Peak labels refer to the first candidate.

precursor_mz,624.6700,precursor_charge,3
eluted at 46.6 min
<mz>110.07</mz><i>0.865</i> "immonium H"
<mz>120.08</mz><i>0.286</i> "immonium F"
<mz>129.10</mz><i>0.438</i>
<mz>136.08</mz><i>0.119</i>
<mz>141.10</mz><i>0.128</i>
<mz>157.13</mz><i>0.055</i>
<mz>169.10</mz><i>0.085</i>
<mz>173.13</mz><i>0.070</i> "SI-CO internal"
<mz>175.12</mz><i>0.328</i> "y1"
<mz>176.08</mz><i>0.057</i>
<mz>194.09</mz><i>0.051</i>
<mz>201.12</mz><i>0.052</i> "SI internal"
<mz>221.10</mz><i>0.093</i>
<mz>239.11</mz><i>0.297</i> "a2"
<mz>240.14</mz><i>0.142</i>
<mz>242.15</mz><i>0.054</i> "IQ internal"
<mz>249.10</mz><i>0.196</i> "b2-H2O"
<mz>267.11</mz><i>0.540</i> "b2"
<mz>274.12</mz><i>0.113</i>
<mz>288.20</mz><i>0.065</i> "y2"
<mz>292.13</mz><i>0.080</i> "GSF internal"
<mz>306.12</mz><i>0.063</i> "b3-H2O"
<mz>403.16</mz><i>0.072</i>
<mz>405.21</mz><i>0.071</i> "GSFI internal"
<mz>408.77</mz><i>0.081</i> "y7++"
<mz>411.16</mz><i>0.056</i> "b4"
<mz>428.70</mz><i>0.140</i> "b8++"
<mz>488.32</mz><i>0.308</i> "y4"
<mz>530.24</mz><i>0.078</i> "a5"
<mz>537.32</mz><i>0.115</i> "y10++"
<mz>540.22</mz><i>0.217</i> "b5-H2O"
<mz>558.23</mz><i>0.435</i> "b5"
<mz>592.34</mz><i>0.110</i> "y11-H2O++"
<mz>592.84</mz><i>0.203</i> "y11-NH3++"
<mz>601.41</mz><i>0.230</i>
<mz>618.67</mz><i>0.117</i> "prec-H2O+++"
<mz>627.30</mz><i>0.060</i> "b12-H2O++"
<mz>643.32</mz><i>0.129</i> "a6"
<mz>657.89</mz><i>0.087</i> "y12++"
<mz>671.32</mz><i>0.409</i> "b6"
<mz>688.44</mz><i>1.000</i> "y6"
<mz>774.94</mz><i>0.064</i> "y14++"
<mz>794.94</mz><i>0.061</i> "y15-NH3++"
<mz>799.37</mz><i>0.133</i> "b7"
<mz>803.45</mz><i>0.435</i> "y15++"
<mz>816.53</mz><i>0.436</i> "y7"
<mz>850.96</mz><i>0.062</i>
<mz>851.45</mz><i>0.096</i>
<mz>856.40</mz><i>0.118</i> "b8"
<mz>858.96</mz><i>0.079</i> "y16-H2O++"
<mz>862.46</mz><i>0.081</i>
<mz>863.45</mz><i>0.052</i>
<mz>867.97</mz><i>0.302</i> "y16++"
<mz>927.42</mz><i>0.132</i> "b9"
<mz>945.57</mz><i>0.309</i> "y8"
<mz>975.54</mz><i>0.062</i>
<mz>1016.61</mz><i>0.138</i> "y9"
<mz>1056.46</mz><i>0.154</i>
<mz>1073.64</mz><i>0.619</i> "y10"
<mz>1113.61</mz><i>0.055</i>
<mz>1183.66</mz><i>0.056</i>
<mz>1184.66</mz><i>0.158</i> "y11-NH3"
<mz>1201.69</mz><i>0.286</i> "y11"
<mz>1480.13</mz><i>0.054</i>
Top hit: HEGSFIQGAEKSISLIR
Probability: 99%
Also possible: nothing close
Modifications: none | Calculated mass: 1870.9901 Da | Bond coverage: 14 of 16 | Protein match: Complement component C6 (C6, P13671) | Location: 429-445 | Taxon: Homo sapiens

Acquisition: Derived from Homo sapiens. Peptides were generated by digestion with trypsin. For these spectra the fragmentation method was HCD.